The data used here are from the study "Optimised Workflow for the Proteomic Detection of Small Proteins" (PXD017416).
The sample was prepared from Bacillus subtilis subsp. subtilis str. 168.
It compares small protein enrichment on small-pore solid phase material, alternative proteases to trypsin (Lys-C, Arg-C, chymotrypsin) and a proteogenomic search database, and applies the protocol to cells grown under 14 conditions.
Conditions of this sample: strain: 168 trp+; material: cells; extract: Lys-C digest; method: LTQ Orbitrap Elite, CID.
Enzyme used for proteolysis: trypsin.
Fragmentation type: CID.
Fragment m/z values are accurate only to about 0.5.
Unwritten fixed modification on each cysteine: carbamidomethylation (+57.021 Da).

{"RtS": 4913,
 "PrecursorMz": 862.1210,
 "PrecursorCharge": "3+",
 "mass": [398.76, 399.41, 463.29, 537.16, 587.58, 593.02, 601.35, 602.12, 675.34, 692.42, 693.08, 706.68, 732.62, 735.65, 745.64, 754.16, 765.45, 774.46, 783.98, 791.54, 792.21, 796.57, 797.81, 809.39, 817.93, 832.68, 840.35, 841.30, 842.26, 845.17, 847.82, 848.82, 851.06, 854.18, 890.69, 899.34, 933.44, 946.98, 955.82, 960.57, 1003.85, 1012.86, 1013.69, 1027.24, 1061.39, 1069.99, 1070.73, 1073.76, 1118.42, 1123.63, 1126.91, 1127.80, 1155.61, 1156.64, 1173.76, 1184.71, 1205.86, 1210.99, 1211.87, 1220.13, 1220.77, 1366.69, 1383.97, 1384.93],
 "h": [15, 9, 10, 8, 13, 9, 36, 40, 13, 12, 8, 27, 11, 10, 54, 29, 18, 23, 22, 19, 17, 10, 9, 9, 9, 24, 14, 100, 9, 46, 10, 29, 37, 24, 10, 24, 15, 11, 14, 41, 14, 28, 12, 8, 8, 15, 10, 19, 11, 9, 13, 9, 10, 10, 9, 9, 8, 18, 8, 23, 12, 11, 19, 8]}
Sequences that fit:
  IARAIRDEFEPIGLNTLNNNGEK | high, 99%
Elemental formula: C111H182N34O37
Calculated monoisotopic mass: 2583.3405 Da
Precursor mass error: +0.3 ppm
Intensity explained: 25%
Bonds covered: 12 of 22
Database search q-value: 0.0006
Protein: Protein hit (hit, O07513)
Neutral mass: 2583.341 Da
Residues whose order the peaks leave open: I1-D7, P11-I12, G13-L14, G21-K23
Fragment matches: b7²⁺ (398.76), b8²⁺ (463.29), b9²⁺ (537.16), y11²⁺ (587.58), b10²⁺ (601.35), y6 (675.34), y13²⁺ (692.42), b12²⁺ (706.68), b14²⁺ (791.54), b7 (796.57), b15²⁺ (848.82), b16²⁺ (899.34), b17²⁺ (955.82), b18²⁺ (1012.86), b19²⁺ (1069.99), b20²⁺ (1126.91), y11 or a10 (1173.76)